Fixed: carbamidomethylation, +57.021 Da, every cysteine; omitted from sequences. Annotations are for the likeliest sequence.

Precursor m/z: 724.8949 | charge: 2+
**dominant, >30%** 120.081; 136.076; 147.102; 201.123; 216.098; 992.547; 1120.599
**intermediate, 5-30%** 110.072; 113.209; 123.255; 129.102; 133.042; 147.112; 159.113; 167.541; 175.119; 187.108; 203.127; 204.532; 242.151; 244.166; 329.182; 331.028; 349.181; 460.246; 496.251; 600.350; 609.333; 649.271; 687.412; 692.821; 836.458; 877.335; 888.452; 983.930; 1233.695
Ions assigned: 175.12: y1, 349.18: y3, 496.25: y4, 609.33: y5, 836.46: y7, 992.55: y9, 1120.60: y10, 1233.70: y11, 216.10: b2, 329.18: b3, 242.15: internal-IQ, 120.08: F immonium
Sequence: TNIQGVNLLFSSR
Posterior probability: 0.99
Mods: none
Theoretical neutral mass: 1447.7783 Da
Precursor mass error: -2.1 ppm
Intensity explained: 48%
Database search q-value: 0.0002
Stretches of unproven order: T1-N2, G5-V6, N7-L8

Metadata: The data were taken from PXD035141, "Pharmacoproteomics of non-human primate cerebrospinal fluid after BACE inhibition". Source species: Macaca mulatta. The sample: material: cerebrospinal fluid. The proteins were cleaved with trypsin. Fragment spectra were generated by HCD and measured on Q Exactive.